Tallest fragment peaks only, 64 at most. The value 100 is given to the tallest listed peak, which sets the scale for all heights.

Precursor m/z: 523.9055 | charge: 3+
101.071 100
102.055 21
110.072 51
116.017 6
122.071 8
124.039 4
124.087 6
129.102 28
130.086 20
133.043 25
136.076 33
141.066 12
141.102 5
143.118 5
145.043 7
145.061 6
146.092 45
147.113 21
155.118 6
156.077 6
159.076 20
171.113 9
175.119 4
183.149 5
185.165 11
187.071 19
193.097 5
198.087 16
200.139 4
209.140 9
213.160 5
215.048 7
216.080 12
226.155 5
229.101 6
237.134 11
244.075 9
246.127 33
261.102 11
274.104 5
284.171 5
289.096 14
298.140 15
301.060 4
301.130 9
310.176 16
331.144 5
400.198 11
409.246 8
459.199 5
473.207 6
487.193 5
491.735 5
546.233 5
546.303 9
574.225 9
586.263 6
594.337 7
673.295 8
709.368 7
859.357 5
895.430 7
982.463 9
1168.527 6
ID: (cam)-AC(cam)LGESGEYHVYK
Reliability: probable
Modifications: carbamidomethylation on the N-terminus and carbamidomethylation on C2
Chemical formula: C68H100N18O23S
Calculated mass: 1568.6929 Da
Error: +1.1 ppm
Share of listed intensity explained: 52%
Measured neutral mass: 1568.695 Da
Order taken from the database: A1-C2, G7-E8
Assignments:
101.071,a1
102.055,imm. E
110.072,imm. H
129.102,y1-H2O
130.086,y1-NH3
133.043,imm. C(cam)
136.076,imm. Y
147.113,y1
261.102,a2
274.104,internal GES
289.096,b2
310.176,y2
331.144,internal C(cam)LG
400.198,internal YHV
409.246,y3
459.199,b4
487.193,internal GEYH
491.735,y8(2+)
546.303,y4
709.368,y5
895.430,y7
982.463,y8
1168.527,y10

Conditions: The biological material was derived from Rattus norvegicus. The sample: method: nanoLC-MS/MS, data-dependent acquisition, label-free. Digestion was done with trypsin.